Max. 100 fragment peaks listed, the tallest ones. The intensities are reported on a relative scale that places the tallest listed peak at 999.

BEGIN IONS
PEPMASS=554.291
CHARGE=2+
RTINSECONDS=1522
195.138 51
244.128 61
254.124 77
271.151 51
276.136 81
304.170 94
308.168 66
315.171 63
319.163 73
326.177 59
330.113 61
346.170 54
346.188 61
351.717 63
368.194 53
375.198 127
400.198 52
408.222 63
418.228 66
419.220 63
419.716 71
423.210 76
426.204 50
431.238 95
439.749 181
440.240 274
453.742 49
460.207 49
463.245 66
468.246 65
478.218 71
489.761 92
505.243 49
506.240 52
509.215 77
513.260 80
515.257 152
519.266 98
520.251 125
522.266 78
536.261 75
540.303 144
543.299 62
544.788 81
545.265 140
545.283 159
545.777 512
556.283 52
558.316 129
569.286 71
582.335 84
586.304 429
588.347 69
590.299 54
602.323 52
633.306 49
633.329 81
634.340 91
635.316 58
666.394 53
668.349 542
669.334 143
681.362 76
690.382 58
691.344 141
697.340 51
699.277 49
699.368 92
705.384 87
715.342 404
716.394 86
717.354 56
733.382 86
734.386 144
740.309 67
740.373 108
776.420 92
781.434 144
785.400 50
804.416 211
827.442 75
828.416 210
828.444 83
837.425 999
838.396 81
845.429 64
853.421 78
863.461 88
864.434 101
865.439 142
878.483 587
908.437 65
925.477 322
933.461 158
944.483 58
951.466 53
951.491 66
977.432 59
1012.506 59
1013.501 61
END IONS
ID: NRPAFFAER
P(correct): 0.99
PTMs: none; Theoretical neutral mass: 1106.5621 Da; Matched intensity: 31%; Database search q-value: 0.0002; Species: Homo sapiens; Specificity: one end was not made by the enzyme
Ions assigned: y7 (837.43), parent-NH3²⁺ (545.78), b5 (586.30), b7 (804.42), parent-H2O²⁺ (545.28), b8 (933.46), y5 (669.33), a5 (558.32), y3 (375.20), y6 (740.37), a7 (776.42), a6 (705.38), b6 (733.38), y4 (522.27), b2-NH3 (254.12), b5-NH3 (569.29), y7²⁺ (419.22), b2 (271.15), y4-NH3 (505.24)

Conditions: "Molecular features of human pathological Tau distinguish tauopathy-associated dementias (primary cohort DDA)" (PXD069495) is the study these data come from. Source species: Homo sapiens. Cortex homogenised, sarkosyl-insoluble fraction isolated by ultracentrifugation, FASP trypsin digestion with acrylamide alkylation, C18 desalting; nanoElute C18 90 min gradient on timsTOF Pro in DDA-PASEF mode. Experimental condition: material: cerebral cortex; clinical group: chronic traumatic encephalopathy; extract: sarkosyl-insoluble fraction. Proteins were cut into peptides with trypsin. Instrument of acquisition: timsTOF Pro.